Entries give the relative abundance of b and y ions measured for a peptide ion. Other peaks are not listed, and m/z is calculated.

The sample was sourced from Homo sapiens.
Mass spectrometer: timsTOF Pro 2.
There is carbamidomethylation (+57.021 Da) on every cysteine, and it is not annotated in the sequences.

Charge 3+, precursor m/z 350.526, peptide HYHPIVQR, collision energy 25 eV
<pre>
> m/z: 301.1295 Int.: 51 "b2"
> m/z: 303.1775 Int.: 100 "y2"
> m/z: 402.2459 Int.: 65 "y3"
> m/z: 438.1884 Int.: 55 "b3"
> m/z: 515.3300 Int.: 75 "y4"
> m/z: 535.2412 Int.: 17 "b4"
> m/z: 612.3828 Int.: 75 "y5"
</pre>

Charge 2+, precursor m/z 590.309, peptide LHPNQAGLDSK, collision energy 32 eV
<pre>
> m/z: 590.3045 Int.: 100 "b5"
> m/z: 718.3631 Int.: 31 "b7"
> m/z: 718.3730 Int.: 22 "y7"
> m/z: 929.4687 Int.: 20 "y9"
> m/z: 946.4741 Int.: 51 "b9"
</pre>

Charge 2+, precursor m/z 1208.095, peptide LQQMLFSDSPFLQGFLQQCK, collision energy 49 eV
<pre>
> m/z: 370.2085 Int.: 100 "b3"
> m/z: 435.2020 Int.: 85 "y3"
> m/z: 501.2490 Int.: 40 "b4"
> m/z: 563.2606 Int.: 45 "y4"
> m/z: 614.3331 Int.: 45 "b5"
> m/z: 676.3447 Int.: 51 "y5"
> m/z: 761.4015 Int.: 56 "b6"
> m/z: 823.4131 Int.: 44 "y6"
> m/z: 848.4335 Int.: 18 "b7"
> m/z: 880.4346 Int.: 20 "y7"
> m/z: 963.4604 Int.: 73 "b8"
> m/z: 1008.4931 Int.: 44 "y8"
> m/z: 1050.4924 Int.: 93 "b9"
> m/z: 1121.5771 Int.: 47 "y9"
> m/z: 1147.5452 Int.: 44 "b10"
> m/z: 1294.6136 Int.: 58 "b11"
> m/z: 1365.6984 Int.: 76 "y11"
> m/z: 1407.6978 Int.: 45 "b12"
> m/z: 1452.7303 Int.: 20 "y12"
</pre>

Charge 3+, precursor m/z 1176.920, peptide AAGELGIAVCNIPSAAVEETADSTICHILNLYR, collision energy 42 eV
<pre>
> m/z: 442.2296 Int.: 46 "b5"
> m/z: 499.2511 Int.: 72 "b6"
> m/z: 612.3351 Int.: 100 "b7"
> m/z: 683.3723 Int.: 72 "b8"
> m/z: 782.4407 Int.: 81 "b9"
> m/z: 942.4713 Int.: 37 "b10"
> m/z: 1056.5143 Int.: 23 "b11"
> m/z: 1132.0548 Int.: 40 "y20++"
> m/z: 1169.5983 Int.: 51 "b12"
> m/z: 1180.5812 Int.: 91 "y21++"
> m/z: 1201.6510 Int.: 39 "y9"
> m/z: 1237.1232 Int.: 89 "y22++"
> m/z: 1294.1447 Int.: 44 "y23++"
> m/z: 1374.1600 Int.: 42 "y24++"
> m/z: 1389.7307 Int.: 63 "y11"
> m/z: 1423.6942 Int.: 21 "y25++"
> m/z: 1424.7202 Int.: 18 "b15"
> m/z: 1426.1837 Int.: 19 "b28++"
> m/z: 1459.2128 Int.: 84 "y26++"
> m/z: 1495.7573 Int.: 19 "b16"
> m/z: 1515.7548 Int.: 37 "y27++"
> m/z: 1544.2655 Int.: 21 "y28++"
</pre>

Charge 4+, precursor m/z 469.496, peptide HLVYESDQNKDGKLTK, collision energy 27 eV
<pre>
> m/z: 248.1605 Int.: 15 "y2"
> m/z: 251.1503 Int.: 100 "b2"
> m/z: 350.2187 Int.: 45 "b3"
> m/z: 361.2445 Int.: 81 "y3"
> m/z: 452.2665 Int.: 23 "y8++"
> m/z: 513.2820 Int.: 51 "b4"
> m/z: 546.3610 Int.: 24 "y5"
> m/z: 617.3253 Int.: 30 "y11++"
> m/z: 642.3246 Int.: 43 "b5"
> m/z: 661.3879 Int.: 44 "y6"
> m/z: 665.3071 Int.: 29 "b11++"
> m/z: 681.8466 Int.: 52 "y12++"
> m/z: 789.4829 Int.: 27 "y7"
> m/z: 1086.4851 Int.: 11 "b9"
</pre>

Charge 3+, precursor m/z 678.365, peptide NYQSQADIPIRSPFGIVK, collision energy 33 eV
<pre>
> m/z: 278.1135 Int.: 20 "b2"
> m/z: 406.1721 Int.: 18 "b3"
> m/z: 452.2742 Int.: 100 "y8++"
> m/z: 557.3426 Int.: 80 "y10++"
> m/z: 613.8846 Int.: 62 "y11++"
> m/z: 660.4079 Int.: 18 "y6"
> m/z: 671.3981 Int.: 100 "y12++"
> m/z: 747.4399 Int.: 18 "y7"
> m/z: 814.4620 Int.: 68 "y15++"
> m/z: 878.4912 Int.: 82 "y16++"
> m/z: 1113.6779 Int.: 100 "y10"
</pre>

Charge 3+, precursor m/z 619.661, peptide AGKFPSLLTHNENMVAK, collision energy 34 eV
<pre>
> m/z: 317.2183 Int.: 100 "y3"
> m/z: 351.2027 Int.: 70 "b7++"
> m/z: 404.2292 Int.: 10 "b4"
> m/z: 471.7267 Int.: 56 "y8++"
> m/z: 562.3018 Int.: 44 "y5"
> m/z: 635.3347 Int.: 10 "y11++"
> m/z: 691.3444 Int.: 23 "y6"
> m/z: 727.3770 Int.: 53 "y13++"
> m/z: 805.3873 Int.: 11 "y7"
> m/z: 864.9587 Int.: 10 "y15++"
> m/z: 942.4462 Int.: 12 "y8"
> m/z: 1043.4939 Int.: 25 "y9"
</pre>

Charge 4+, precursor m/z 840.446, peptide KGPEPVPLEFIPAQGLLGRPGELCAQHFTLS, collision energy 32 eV
<pre>
> m/z: 353.2001 Int.: 42 "b7++"
> m/z: 412.2191 Int.: 18 "b4"
> m/z: 467.2500 Int.: 9 "y4"
> m/z: 474.2635 Int.: 49 "b9++"
> m/z: 547.7977 Int.: 52 "b10++"
> m/z: 604.3397 Int.: 44 "b11++"
> m/z: 608.3402 Int.: 33 "b6"
> m/z: 652.8661 Int.: 31 "b12++"
> m/z: 732.3675 Int.: 19 "y6"
> m/z: 780.9247 Int.: 31 "b15++"
> m/z: 786.8830 Int.: 37 "y14++"
> m/z: 818.4771 Int.: 19 "b8"
> m/z: 837.4667 Int.: 48 "b16++"
> m/z: 843.4250 Int.: 41 "y15++"
> m/z: 947.5197 Int.: 42 "b9"
> m/z: 992.5071 Int.: 50 "y18++"
> m/z: 1028.0256 Int.: 19 "y19++"
> m/z: 1076.5193 Int.: 48 "y9"
> m/z: 1076.5520 Int.: 53 "y20++"
> m/z: 1077.6072 Int.: 23 "b21++"
> m/z: 1094.5880 Int.: 53 "b10"
> m/z: 1133.0941 Int.: 32 "y21++"
> m/z: 1206.6283 Int.: 7 "y22++"
> m/z: 1207.6721 Int.: 100 "b11"
</pre>

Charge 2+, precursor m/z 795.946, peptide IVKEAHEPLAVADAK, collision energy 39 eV
<pre>
> m/z: 333.1768 Int.: 37 "y3"
> m/z: 341.2547 Int.: 24 "b3"
> m/z: 404.2140 Int.: 23 "y4"
> m/z: 470.2973 Int.: 49 "b4"
> m/z: 503.2824 Int.: 66 "y5"
> m/z: 541.3344 Int.: 41 "b5"
> m/z: 574.3195 Int.: 28 "y6"
> m/z: 678.3933 Int.: 39 "b6"
> m/z: 687.4036 Int.: 13 "y7"
> m/z: 784.4564 Int.: 100 "y8"
> m/z: 807.4359 Int.: 26 "b7"
> m/z: 913.4989 Int.: 27 "y9"
> m/z: 1017.5728 Int.: 11 "b9"
> m/z: 1050.5579 Int.: 28 "y10"
> m/z: 1088.6099 Int.: 27 "b10"
> m/z: 1121.5950 Int.: 41 "y11"
> m/z: 1187.6783 Int.: 12 "b11"
> m/z: 1250.6376 Int.: 24 "y12"
> m/z: 1258.7155 Int.: 11 "b12"
> m/z: 1373.7423 Int.: 22 "b13"
> m/z: 1378.7325 Int.: 44 "y13"
> m/z: 1444.7794 Int.: 23 "b14"
</pre>

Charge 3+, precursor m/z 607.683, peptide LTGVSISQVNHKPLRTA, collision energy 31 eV
<pre>
> m/z: 272.1605 Int.: 32 "b3"
> m/z: 343.2214 Int.: 28 "y6++"
> m/z: 347.2037 Int.: 9 "y3"
> m/z: 371.2289 Int.: 40 "b4"
> m/z: 458.2609 Int.: 15 "b5"
> m/z: 468.7723 Int.: 72 "y8++"
> m/z: 518.3065 Int.: 32 "y9++"
> m/z: 557.3406 Int.: 100 "y5"
> m/z: 582.3358 Int.: 23 "y10++"
> m/z: 625.8518 Int.: 63 "y11++"
> m/z: 682.3939 Int.: 7 "y12++"
> m/z: 685.4355 Int.: 49 "y6"
> m/z: 725.9099 Int.: 91 "y13++"
> m/z: 775.4441 Int.: 23 "y14++"
> m/z: 803.9548 Int.: 82 "y15++"
> m/z: 822.4944 Int.: 46 "y7"
> m/z: 854.4786 Int.: 7 "y16++"
> m/z: 936.5374 Int.: 15 "y8"
> m/z: 1035.6058 Int.: 20 "y9"
> m/z: 1163.6643 Int.: 35 "y10"
> m/z: 1250.6964 Int.: 8 "y11"
</pre>

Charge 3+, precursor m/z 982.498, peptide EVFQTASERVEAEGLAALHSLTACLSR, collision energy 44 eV
<pre>
> m/z: 376.1867 Int.: 100 "b3"
> m/z: 522.7664 Int.: 17 "y9++"
> m/z: 579.3084 Int.: 11 "y10++"
> m/z: 650.3455 Int.: 22 "y12++"
> m/z: 707.3505 Int.: 32 "y6"
> m/z: 735.3983 Int.: 17 "y14++"
> m/z: 767.3626 Int.: 47 "b14++"
> m/z: 820.4346 Int.: 17 "y7"
> m/z: 907.4666 Int.: 28 "y8"
> m/z: 1020.0132 Int.: 32 "b19++"
> m/z: 1044.5255 Int.: 25 "y9"
> m/z: 1063.5293 Int.: 20 "b20++"
> m/z: 1120.0713 Int.: 19 "b21++"
> m/z: 1135.5815 Int.: 29 "y21++"
> m/z: 1171.1001 Int.: 17 "y22++"
> m/z: 1206.1136 Int.: 48 "b23++"
> m/z: 1221.6239 Int.: 23 "y23++"
> m/z: 1299.6838 Int.: 50 "y12"
> m/z: 1646.8020 Int.: 25 "b15"
</pre>

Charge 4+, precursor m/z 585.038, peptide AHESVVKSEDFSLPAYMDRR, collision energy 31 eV
<pre>
> m/z: 331.2201 Int.: 49 "y2"
> m/z: 338.1459 Int.: 12 "b3"
> m/z: 370.6790 Int.: 33 "y5++"
> m/z: 425.1779 Int.: 21 "b4"
> m/z: 454.7240 Int.: 100 "y7++"
> m/z: 511.2660 Int.: 59 "y8++"
> m/z: 524.2463 Int.: 32 "b5"
> m/z: 554.7820 Int.: 50 "y9++"
> m/z: 577.2875 Int.: 48 "y4"
> m/z: 623.3148 Int.: 21 "b6"
> m/z: 628.3162 Int.: 63 "y10++"
> m/z: 685.8297 Int.: 32 "y11++"
> m/z: 750.3510 Int.: 72 "y12++"
> m/z: 793.8670 Int.: 13 "y13++"
> m/z: 811.3879 Int.: 25 "y6"
> m/z: 857.9145 Int.: 45 "y14++"
> m/z: 908.4407 Int.: 50 "y7"
> m/z: 1021.5248 Int.: 50 "y8"
> m/z: 1133.5497 Int.: 11 "y19++"
</pre>

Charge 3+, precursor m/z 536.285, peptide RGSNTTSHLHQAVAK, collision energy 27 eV
<pre>
> m/z: 327.1901 Int.: 100 "y6++"
> m/z: 421.1992 Int.: 71 "b8++"
> m/z: 477.7412 Int.: 57 "b9++"
> m/z: 495.7776 Int.: 22 "y9++"
> m/z: 516.2525 Int.: 21 "b5"
> m/z: 516.3140 Int.: 9 "y5"
> m/z: 546.2707 Int.: 19 "b10++"
> m/z: 546.3015 Int.: 53 "y10++"
> m/z: 610.3000 Int.: 36 "b11++"
> m/z: 617.3002 Int.: 39 "b6"
> m/z: 645.8185 Int.: 22 "b12++"
> m/z: 653.3729 Int.: 19 "y6"
> m/z: 695.3527 Int.: 12 "b13++"
> m/z: 704.3322 Int.: 51 "b7"
> m/z: 725.8735 Int.: 76 "y14++"
> m/z: 730.8713 Int.: 65 "b14++"
> m/z: 766.4570 Int.: 25 "y7"
> m/z: 841.3911 Int.: 19 "b8"
> m/z: 903.5159 Int.: 9 "y8"
> m/z: 954.4752 Int.: 22 "b9"
> m/z: 990.5479 Int.: 10 "y9"
</pre>

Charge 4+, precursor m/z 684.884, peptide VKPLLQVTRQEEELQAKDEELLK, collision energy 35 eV
<pre>
> m/z: 502.3235 Int.: 98 "y4"
> m/z: 537.2955 Int.: 100 "y9++"
> m/z: 658.3588 Int.: 93 "y11++"
> m/z: 874.4880 Int.: 26 "y7"
> m/z: 980.0051 Int.: 57 "y16++"
> m/z: 1029.5393 Int.: 52 "y17++"
> m/z: 1150.1106 Int.: 98 "y19++"
> m/z: 1206.6527 Int.: 48 "y20++"
</pre>